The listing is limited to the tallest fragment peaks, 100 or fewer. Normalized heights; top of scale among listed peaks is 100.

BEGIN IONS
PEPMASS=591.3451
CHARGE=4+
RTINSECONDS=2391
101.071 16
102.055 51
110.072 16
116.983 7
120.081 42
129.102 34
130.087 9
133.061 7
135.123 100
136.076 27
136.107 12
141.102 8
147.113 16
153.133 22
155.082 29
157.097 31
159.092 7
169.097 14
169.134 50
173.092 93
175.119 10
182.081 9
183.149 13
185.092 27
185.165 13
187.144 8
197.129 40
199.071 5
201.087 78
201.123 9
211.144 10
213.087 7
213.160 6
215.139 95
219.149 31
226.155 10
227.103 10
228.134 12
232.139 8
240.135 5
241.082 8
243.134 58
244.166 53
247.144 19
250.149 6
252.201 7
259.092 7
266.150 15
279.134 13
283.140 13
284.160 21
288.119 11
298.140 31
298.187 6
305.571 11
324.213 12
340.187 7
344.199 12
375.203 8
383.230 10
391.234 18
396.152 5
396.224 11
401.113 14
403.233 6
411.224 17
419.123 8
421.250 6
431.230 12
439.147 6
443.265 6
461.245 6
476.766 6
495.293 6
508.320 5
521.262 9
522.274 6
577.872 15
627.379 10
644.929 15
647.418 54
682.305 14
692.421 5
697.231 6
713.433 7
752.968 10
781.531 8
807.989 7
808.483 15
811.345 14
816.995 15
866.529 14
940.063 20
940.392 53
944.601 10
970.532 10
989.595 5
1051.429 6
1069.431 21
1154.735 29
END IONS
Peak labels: 153.133 [y_1 +K[Label:13C(6)]], 252.201 [y_2 +V], 183.149 [y_3++ +I], 647.418 [y_6 +PGQ], 324.213 [y_6++], 781.531 [y_7 +K[Label:13C(6)]], 944.601 [y_8 +Y], 1154.735 [y_10 +PI], 577.872 [y_10++], 644.929 [y_11++ +K[Label:13C(6)]], 752.968 [y_13++ +TD], 816.995 [y_14++ +Q], 866.529 [y_15++ +V], 940.063 [y_16++ +F], 989.595 [y_17++ +V], 692.421 [y_18+++ +P], 201.087 [b_2 +AE], 288.119 [b_3 +S], 135.123 [y_1-H2O], 136.107 [y_1-NH3], 807.989 [y_14-H2O++], 808.483 [y_14-NH3++], 173.092 [a_2], 266.150 [internal-SPV-H2O], 283.140 [internal-PGQ], 284.160 [internal-SPV], 344.199 [internal-PVF], 375.203 [internal-FVQ], 396.224 [internal-PGQI], 431.230 [internal-SPVF], 443.265 [internal-PVFV], 495.293 [internal-PGQIV], 508.320 [internal-K[Label:13C(6)]PIY], 101.071 [imm. Q], 102.055 [imm. E], 120.081 [imm. F], 136.076 [imm. Y]
Peptide: AESPVFVQTDK[Label:13C(6)]PIYK[Label:13C(6)]PGQIVK[Label:13C(6)] (confidence 99%)
PTMs: a heavy SILAC label on K11, a heavy SILAC label on K15 and a heavy SILAC label on K21
Chemical formula: C91[13C]18H174N26O31
Calculated monoisotopic mass: 2361.3442 Da
Precursor mass error: +3.0 ppm
Bonds covered: 15 of 20
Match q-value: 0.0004
Neutral mass: 2361.351 Da

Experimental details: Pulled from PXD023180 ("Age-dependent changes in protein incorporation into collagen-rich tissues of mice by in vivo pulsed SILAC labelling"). Sample species: Mus musculus. Digestion: trypsin. Spectra were acquired by HCD fragmentation.